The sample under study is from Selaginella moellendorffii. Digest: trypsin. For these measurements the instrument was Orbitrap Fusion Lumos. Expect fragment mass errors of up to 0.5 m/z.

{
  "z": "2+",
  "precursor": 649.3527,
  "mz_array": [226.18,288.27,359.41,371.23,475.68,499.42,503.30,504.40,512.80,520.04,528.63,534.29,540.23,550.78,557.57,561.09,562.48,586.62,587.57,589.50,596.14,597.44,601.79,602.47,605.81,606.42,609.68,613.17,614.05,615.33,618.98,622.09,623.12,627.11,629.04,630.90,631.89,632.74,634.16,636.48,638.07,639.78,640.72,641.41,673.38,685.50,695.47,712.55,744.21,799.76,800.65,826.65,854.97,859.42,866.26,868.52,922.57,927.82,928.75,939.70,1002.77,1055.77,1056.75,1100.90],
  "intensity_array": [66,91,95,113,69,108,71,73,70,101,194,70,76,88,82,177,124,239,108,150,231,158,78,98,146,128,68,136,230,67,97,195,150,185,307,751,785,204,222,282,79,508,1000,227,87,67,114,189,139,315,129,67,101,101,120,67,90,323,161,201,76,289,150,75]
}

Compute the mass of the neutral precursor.
The calculation (m/z − 1.00728) × 2 returns 1296.691 Da.

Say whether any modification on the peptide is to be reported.
Modifications to report: none.

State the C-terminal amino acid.
Arginine (R)

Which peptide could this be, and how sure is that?
NQQQNVNLALR
Estimated confidence: 99%

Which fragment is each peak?
226.18 [b(2)-NH3] | 288.27 [y(2)] | 359.41 [y(3)] | 371.23 [b(3)] | 499.42 [b(4)] | 528.63 [y(9)^2+] | 586.62 [y(5)] | 587.57 [y(5) isotope] | 640.72 [parent-H2O^2+] | 685.50 [y(6)] | 695.47 [b(6)-NH3] | 712.55 [b(6)] | 799.76 [y(7)] | 800.65 [y(7) isotope] | 826.65 [b(7)] | 922.57 [b(8)-NH3] | 927.82 [y(8)] | 928.75 [y(8) isotope] | 939.70 [b(8)] | 1055.77 [y(9)] | 1056.75 [y(9) isotope]